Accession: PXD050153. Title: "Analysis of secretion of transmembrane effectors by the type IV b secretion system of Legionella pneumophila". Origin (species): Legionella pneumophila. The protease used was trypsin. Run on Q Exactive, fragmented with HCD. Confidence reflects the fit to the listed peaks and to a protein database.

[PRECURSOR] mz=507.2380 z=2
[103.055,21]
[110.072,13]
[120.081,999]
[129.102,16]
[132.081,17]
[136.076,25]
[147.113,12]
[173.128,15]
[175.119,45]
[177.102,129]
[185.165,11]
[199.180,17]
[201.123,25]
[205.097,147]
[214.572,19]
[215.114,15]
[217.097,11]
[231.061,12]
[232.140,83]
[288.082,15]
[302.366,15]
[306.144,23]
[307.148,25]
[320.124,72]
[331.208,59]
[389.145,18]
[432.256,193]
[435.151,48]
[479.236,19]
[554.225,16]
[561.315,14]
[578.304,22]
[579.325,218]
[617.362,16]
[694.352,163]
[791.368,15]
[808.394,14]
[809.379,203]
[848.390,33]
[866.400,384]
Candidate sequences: {"FGDDFTVGR": "99%"}
Mods: none; Elemental formula: C45H64N12O15; Error: +0.0 ppm; Share of listed intensity explained: 90%; Cleavages seen: 8 of 8; Protein's organism: Legionella pneumophila; Precursor neutral mass: 1012.461 Da; Order not shown by the fragments: none
Ion assignments: 120.081 [imm. F]; 173.128 [TV-CO internal]; 175.119 [y_1]; 177.102 [a_2]; 201.123 [TV internal]; 205.097 [b_2]; 215.114 [y_2-NH3]; 231.061 [DD internal]; 232.140 [y_2]; 288.082 [GDD internal]; 320.124 [b_3]; 331.208 [y_3]; 432.256 [y_4]; 435.151 [b_4]; 561.315 [y_5-H2O]; 579.325 [y_5]; 694.352 [y_6]; 791.368 [y_7-H2O]; 809.379 [y_7]; 848.390 [y_8-H2O]; 866.400 [y_8]